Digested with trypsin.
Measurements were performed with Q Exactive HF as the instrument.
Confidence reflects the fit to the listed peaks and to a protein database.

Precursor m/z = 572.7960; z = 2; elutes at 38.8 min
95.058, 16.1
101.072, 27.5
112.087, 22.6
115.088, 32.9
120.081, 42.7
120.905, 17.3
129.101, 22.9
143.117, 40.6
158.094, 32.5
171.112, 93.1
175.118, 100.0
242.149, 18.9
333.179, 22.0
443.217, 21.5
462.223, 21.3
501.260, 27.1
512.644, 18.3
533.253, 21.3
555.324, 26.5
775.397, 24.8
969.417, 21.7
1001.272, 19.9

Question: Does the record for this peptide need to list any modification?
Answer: No, nothing to report.

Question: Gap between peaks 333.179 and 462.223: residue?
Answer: The gap amounts to 129.044; the matching residue is glutamate (E) at residue mass 129.043.

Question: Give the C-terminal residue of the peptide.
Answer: K, that is, lysine.

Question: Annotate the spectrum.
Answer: [(333.179, "y3 +ADK"), (462.223, "y4 +E"), (533.253, "y5 +A"), (775.397, "y7 +EL"), (171.112, "b2 +VA"), (242.149, "b3 +A"), (129.101, "y1-H2O"), (443.217, "y8-H2O++"), (143.117, "a2"), (101.072, "imm. Q")]

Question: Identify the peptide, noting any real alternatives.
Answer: VAAQELAEADK - secure

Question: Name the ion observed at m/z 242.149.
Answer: The ion b3 gives the peak at m/z 242.149; it corresponds to the first 3 residues (VAA), charge 1+.

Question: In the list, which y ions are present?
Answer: y3, y4, y5 and y7.

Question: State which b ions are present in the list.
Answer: b2 and b3.